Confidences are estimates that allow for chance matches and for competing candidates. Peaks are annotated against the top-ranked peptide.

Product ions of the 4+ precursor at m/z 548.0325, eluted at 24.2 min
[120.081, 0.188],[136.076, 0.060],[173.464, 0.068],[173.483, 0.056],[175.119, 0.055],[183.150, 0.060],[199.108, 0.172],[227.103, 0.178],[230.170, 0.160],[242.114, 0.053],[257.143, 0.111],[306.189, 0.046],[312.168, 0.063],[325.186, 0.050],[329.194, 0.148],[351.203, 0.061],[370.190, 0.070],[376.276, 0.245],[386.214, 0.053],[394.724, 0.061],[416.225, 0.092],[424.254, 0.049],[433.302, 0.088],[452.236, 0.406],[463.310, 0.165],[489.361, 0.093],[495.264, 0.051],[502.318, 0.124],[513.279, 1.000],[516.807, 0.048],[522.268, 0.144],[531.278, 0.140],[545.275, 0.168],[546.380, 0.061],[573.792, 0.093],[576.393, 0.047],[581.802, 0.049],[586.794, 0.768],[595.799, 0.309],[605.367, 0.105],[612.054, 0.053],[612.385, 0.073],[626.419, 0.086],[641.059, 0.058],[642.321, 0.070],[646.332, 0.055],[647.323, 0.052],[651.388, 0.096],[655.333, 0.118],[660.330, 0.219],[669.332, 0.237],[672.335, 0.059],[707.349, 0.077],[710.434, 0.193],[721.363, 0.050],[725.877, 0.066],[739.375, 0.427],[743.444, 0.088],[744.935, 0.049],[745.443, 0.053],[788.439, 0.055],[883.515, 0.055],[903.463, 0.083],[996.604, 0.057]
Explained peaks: {"y1 +R": 175.119, "y3 +PG": 329.194, "y4 +S": 416.225, "y5 +P": 513.279, "y5++": 257.143, "y6 +E": 642.321, "y7 +P": 739.375, "y7++": 370.190, "b2 +[TMT6plex]-HG": 424.254, "b6": 788.439, "b6++": 394.724, "b7 +D": 903.463, "b7++": 452.236, "b8++ +W": 545.275, "b9++ +T": 595.799, "b10++ +F": 669.332, "b11++ +L": 725.877, "b17+++": 672.335, "y3-NH3": 312.168, "y5-H2O": 495.264, "y7-H2O": 721.363, "b9-H2O++": 586.794, "b10-H2O++": 660.330, "internal PE-CO": 199.108, "internal PE": 227.103, "internal SPG": 242.114, "immonium F": 120.081, "tag ion": 230.170}
ID: [TMT6plex]-HGGGLHDWTFLPEPSPGR
Match probability: 99%
PTMs: a TMT 6/10/11-plex tag on the N-terminus | Calculated mass: 2188.1017 Da | Mass error: -0.4 ppm | Cleavages seen: 12 of 17 | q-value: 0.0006 | Neutral mass: 2188.101 Da | Peptide ends: one end was not made by the enzyme | Residues whose order the peaks leave open: H1-G2, G3-H6, P16-G17

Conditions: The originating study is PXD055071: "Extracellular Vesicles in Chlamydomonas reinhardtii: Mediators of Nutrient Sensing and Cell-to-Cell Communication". The sample derives from Chlamydomonas reinhardtii. Sample details: material: extracellular vesicles from culture medium. Digested with trypsin. Measured on Orbitrap Fusion (HCD).